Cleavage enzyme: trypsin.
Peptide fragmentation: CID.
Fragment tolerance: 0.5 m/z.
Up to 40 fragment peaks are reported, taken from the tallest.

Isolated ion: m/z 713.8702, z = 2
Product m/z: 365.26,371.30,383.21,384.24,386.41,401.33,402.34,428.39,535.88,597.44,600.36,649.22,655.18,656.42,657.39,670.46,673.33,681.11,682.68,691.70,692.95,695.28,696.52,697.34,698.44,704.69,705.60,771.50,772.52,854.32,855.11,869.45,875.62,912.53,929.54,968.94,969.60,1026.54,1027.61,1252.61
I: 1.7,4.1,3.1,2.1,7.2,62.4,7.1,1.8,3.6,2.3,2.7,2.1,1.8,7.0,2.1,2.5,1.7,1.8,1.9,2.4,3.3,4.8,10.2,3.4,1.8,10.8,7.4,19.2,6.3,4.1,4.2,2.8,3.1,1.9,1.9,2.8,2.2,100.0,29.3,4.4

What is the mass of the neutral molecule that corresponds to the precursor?
That works out to 1425.726 Da: (m/z − 1.00728) × 2.

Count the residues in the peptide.
It contains 12 residues.

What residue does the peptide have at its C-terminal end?
Arginine (R)

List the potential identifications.
INEAIDVRDPER (0.99)

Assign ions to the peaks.
y(3)-H2O	383.21
y(6)^2	386.41
y(3)	401.33
y(3) 13C	402.34
y(9)^2	535.88
y(10)^2	600.36
b(6)	656.42
precursor-H2O^2	704.69
y(6)	771.50
y(6) 13C	772.52
y(7)-NH3	869.45
b(9)	1026.54
b(9) 13C	1027.61
b(11)	1252.61